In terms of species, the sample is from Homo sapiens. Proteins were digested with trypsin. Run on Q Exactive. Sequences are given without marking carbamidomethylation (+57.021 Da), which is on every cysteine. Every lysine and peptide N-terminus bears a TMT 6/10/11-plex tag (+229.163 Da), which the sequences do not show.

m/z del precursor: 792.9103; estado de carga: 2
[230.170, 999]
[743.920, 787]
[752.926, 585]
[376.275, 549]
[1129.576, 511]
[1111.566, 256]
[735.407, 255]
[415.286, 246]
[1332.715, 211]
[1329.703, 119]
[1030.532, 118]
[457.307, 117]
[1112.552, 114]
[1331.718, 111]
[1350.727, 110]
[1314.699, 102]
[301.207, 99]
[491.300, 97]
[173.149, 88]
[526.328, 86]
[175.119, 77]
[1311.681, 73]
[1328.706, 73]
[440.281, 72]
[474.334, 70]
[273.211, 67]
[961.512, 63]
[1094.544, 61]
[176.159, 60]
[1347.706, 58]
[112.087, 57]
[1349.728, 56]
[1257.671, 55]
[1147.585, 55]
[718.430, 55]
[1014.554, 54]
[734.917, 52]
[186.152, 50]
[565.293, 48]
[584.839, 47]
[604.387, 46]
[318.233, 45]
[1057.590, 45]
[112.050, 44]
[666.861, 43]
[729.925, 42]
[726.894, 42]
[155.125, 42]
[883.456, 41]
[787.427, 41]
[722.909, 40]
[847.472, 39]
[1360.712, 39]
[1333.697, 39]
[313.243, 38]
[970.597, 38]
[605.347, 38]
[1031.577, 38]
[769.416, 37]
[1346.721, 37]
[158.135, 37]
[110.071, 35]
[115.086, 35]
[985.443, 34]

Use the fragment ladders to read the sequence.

Precursor m/z = 792.9103, charge = 2+, neutral mass = 1583.806 Da.

Beginning at water plus a proton (19.018), read the y ions from the C-terminus:
y1 376.275: +357.257 = K(+229.16)
y2 491.300: +115.025 = D
y3 604.387: +113.087 = L/I
y4 718.430: +114.043 = N
y5 847.472: +129.042 = E
y6 961.512: +114.040 = N
MH+ minus the last y ion: 623.30 = residues not identified by this step

b series | from N-terminus | start H+ (1.007):
b1 301.207: +300.200 = A with the terminal +229.16
b2 457.307: +156.100 = R

b 457.307 plus y 961.512 differs from the neutral mass plus two protons by 167.00 = S(+79.97)

The peptide assignment is ARS(ph)NENLDK, for which the calculated mass is 1583.807 Da. The steps do not tell L from I, so the letters chosen there are not shown by the ladders.

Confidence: almost certain
Assignments: 230.170 tag ion | 743.920 prec-H3PO4++ | 376.275 y1 | 1111.566 b8-H3PO4 | 1030.532 y7-H3PO4 | 457.307 b2 | 301.207 b1 | 491.300 y2 | 526.328 b3-H3PO4 | 440.281 b2-NH3 | 273.211 a1 | 961.512 y6 | 112.087 imm(R-NH3) | 718.430 y4 | 604.387 y3 | 883.456 b6-H3PO4 | 847.472 y5 | 769.416 b5-H3PO4